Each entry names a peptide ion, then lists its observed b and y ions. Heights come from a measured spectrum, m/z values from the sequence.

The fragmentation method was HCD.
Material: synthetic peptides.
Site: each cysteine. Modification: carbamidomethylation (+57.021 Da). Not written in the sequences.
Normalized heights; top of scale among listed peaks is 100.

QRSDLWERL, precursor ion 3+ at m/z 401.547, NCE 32
132.102 <16%> [y1] 244.117 <3%> [b4^2+]
285.167 <4%> [b2] 288.203 <17%> [y2]
372.199 <2%> [b3] 417.246 <66%> [y3]
487.226 <100%> [b4] 600.310 <21%> [b5]
603.325 <58%> [y4] 716.409 <4%> [y5]

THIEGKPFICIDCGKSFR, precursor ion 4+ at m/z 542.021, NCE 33
175.119 <20%> [y1] 239.114 <100%> [b2]
322.187 <4%> [y2] 352.198 <33%> [b3]
377.687 <47%> [y6^2+] 382.208 <6%> [b7^2+]
409.219 <36%> [y3] 419.202 <3%> [y10^3+]
435.200 <13%> [y7^2+] 455.743 <7%> [b8^2+]
481.241 <10%> [b4] 491.742 <7%> [y8^2+]
500.576 <33%> [y12^3+] 537.314 <6%> [y4]
538.262 <10%> [b5] 562.281 <9%> [y14^3+]
571.758 <57%> [y9^2+] 592.300 <9%> [b10^2+]
594.336 <24%> [y5] 605.296 <14%> [y15^3+]
628.300 <29%> [y10^2+] 642.990 <34%> [y16^3+]
666.357 <10%> [b6] 688.677 <6%> [y17^3+]
701.834 <27%> [y11^2+] 706.356 <6%> [b12^2+]
750.360 <69%> [y12^2+] 754.366 <24%> [y6]
842.919 <11%> [y14^2+] 869.393 <43%> [y7]
907.440 <7%> [y15^2+] 982.477 <16%> [y8]
1142.508 <24%> [y9] 1255.592 <7%> [y10]
1499.713 <3%> [y12]

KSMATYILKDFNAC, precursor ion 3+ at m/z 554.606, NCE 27
179.048 <100%> [y1] 216.134 <1%> [b2]
250.086 <27%> [y2] 347.175 <1%> [b3]
364.129 <1%> [y3] 398.207 <2%> [b7^2+]
418.212 <6%> [b4] 519.260 <13%> [b5]
649.844 <8%> [b11^2+] 682.323 <42%> [b6]
706.866 <18%> [b12^2+] 742.384 <28%> [b13^2+]
754.319 <10%> [y6] 795.407 <27%> [b7]
867.403 <15%> [y7] 908.491 <16%> [b8]
980.487 <2%> [y8] 1036.586 <1%> [b9]

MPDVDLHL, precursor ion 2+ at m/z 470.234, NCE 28
132.102 <2%> [y1] 229.101 <3%> [b2]
269.161 <19%> [y2] 344.127 <3%> [b3]
382.245 <13%> [y3] 404.714 <100%> [y7^2+]
497.272 <6%> [y4] 558.223 <4%> [b5]
596.340 <11%> [y5] 671.307 <3%> [b6]
711.367 <24%> [y6] 808.420 <47%> [y7]

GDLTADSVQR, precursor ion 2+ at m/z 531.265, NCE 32
173.056 <6%> [b2] 175.119 <22%> [y1]
286.140 <20%> [b3] 303.178 <10%> [y2]
387.187 <17%> [b4] 388.698 <2%> [y7^2+]
402.246 <6%> [y3] 445.241 <2%> [y8^2+]
458.225 <3%> [b5] 489.278 <46%> [y4]
604.305 <69%> [y5] 675.342 <100%> [y6]
776.390 <93%> [y7] 889.474 <7%> [y8]

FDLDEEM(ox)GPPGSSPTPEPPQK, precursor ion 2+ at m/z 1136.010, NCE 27
147.113 <2%> [y1] 263.103 <4%> [b2]
372.224 <8%> [y3] 376.187 <2%> [b3]
469.277 <100%> [y4] 491.214 <6%> [b4]
598.320 <1%> [y5] 620.256 <6%> [b5]
659.836 <9%> [y13^2+] 688.346 <3%> [y14^2+]
695.372 <30%> [y6] 749.299 <10%> [b6]
761.864 <3%> [y15^2+] 796.420 <3%> [y7]
826.385 <3%> [y16^2+] 890.907 <2%> [y17^2+]
893.473 <27%> [y8] 896.334 <13%> [b7]
948.420 <2%> [y18^2+] 953.356 <15%> [b8]
980.505 <22%> [y9] 1004.962 <3%> [y19^2+]
1050.408 <4%> [b9] 1067.537 <7%> [y10]
1124.558 <7%> [y11] 1147.461 <1%> [b10]
1204.483 <3%> [b11] 1221.611 <16%> [y12]
1291.515 <6%> [b12] 1318.664 <42%> [y13]
1375.685 <36%> [y14] 1378.547 <5%> [b13]
1522.721 <10%> [y15] 1576.647 <3%> [b15]
1651.763 <3%> [y16] 1802.743 <5%> [b17]

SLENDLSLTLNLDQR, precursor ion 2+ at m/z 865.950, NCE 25
175.119 <6%> [y1] 201.123 <17%> [b2]
303.178 <24%> [y2] 330.166 <9%> [b3]
418.204 <21%> [y3] 444.209 <5%> [b4]
531.289 <13%> [y4] 559.236 <21%> [b5]
645.331 <46%> [y5] 672.320 <16%> [b6]
701.370 <2%> [y12^2+] 758.416 <42%> [y6]
759.352 <7%> [b7] 765.892 <9%> [y13^2+]
859.463 <82%> [y7] 872.436 <6%> [b8]
972.547 <47%> [y8] 1059.579 <100%> [y9]
1086.568 <1%> [b10] 1172.663 <28%> [y10]
1200.611 <2%> [b11] 1287.690 <14%> [y11]
1313.695 <4%> [b12] 1401.733 <16%> [y12]
1428.722 <2%> [b13] 1530.776 <5%> [y13]

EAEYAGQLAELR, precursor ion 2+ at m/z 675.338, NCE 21
175.119 <10%> [y1] 201.087 <11%> [b2]
288.203 <14%> [y2] 330.130 <27%> [b3]
417.246 <25%> [y3] 429.246 <2%> [y8^2+]
488.283 <32%> [y4] 493.193 <11%> [b4]
510.777 <12%> [y9^2+] 564.230 <24%> [b5]
575.299 <14%> [y10^2+] 601.367 <29%> [y5]
610.817 <2%> [y11^2+] 621.251 <3%> [b6]
729.425 <11%> [y6] 749.310 <6%> [b7]
786.447 <100%> [y7] 857.484 <58%> [y8]
862.394 <8%> [b8] 933.431 <7%> [b9]
1020.547 <31%> [y9] 1062.474 <3%> [b10]
1149.590 <8%> [y10] 1175.558 <2%> [b11]

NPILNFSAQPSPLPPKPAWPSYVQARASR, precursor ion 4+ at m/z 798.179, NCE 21
212.103 <12%> [b2] 325.187 <62%> [b3]
438.271 <38%> [b4] 552.314 <12%> [b5]
604.329 <38%> [y16^3+] 674.374 <12%> [y18^3+]
699.382 <25%> [b6] 735.736 <75%> [y20^3+]
778.422 <25%> [y21^3+] 802.101 <38%> [y22^3+]
831.112 <75%> [y23^3+] 880.134 <50%> [y24^3+]
905.989 <25%> [y16^2+] 918.149 <100%> [y25^3+]
955.843 <62%> [y26^3+] 985.510 <25%> [b9]
1103.100 <25%> [y20^2+]

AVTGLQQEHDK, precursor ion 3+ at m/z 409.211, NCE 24
147.113 <3%> [y1] 171.113 <16%> [b2]
262.140 <5%> [y2] 272.160 <5%> [b3]
392.683 <3%> [y6^2+] 399.199 <5%> [y3]
449.225 <9%> [y7^2+] 477.736 <19%> [y8^2+]
528.259 <100%> [y9^2+] 577.794 <4%> [y10^2+]
656.300 <7%> [y5] 784.358 <9%> [y6]
897.442 <3%> [y7] 954.464 <2%> [y8]

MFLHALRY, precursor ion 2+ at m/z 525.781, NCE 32
182.081 <74%> [y1] 279.116 <46%> [b2]
330.185 <78%> [y5^2+] 338.182 <8%> [y2]
386.727 <32%> [y6^2+] 392.200 <6%> [b3]
435.244 <6%> [b7^2+] 451.266 <16%> [y3]
460.261 <21%> [y7^2+] 522.303 <70%> [y4]
529.259 <12%> [b4] 659.362 <100%> [y5]
772.446 <60%> [y6] 919.515 <17%> [y7]

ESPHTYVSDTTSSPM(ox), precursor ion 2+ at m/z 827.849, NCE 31
166.053 <10%> [y1] 263.106 <100%> [y2]
350.138 <10%> [y3] 451.194 <2%> [b4]
552.241 <4%> [b5] 715.305 <3%> [b6]
814.373 <7%> [b7] 901.405 <2%> [b8]
1016.432 <3%> [b9] 1117.480 <2%> [b10]
1218.527 <2%> [b11] 1305.559 <1%> [b12]
1392.591 <5%> [b13]